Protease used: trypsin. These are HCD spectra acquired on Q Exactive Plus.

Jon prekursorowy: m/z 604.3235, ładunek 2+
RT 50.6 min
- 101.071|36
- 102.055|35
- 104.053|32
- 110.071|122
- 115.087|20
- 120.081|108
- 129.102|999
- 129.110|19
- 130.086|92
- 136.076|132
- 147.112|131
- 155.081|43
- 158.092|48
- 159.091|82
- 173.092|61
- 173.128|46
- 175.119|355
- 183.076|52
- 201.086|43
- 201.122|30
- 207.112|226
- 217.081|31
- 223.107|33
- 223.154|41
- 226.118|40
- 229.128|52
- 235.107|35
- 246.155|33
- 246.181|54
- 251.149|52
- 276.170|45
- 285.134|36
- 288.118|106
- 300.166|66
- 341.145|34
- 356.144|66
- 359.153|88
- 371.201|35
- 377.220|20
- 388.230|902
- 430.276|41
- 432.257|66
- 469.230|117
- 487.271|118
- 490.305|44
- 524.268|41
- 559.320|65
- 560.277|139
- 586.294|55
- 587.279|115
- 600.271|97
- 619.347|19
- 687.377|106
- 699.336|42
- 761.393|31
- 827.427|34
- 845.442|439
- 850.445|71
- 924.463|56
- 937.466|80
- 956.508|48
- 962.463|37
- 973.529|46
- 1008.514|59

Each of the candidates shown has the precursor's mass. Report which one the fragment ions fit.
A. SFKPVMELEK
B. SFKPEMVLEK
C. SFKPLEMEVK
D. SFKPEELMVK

D
Totals of matched b and y ions: 6 for A, 6 for B, 7 for C and 10 for D.

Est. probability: 0.99
Identified fragments: y1-H2O = 129.102, y7 = 845.442, a2 = 207.112, y1 = 147.112, y8++ = 487.271, internal-PEEL = 469.230, F immonium = 120.081, internal-PEELM = 600.271, y1-NH3 = 130.086, internal-PEE = 356.144, y2 = 246.181, y8-NH3 = 956.508, y8 = 973.529, y4 = 490.305, internal-PEELMV = 699.336, b8 = 962.463, E immonium = 102.055, b2 = 235.107, y7-H2O = 827.427, M immonium = 104.053, y3 = 377.220, y5 = 619.347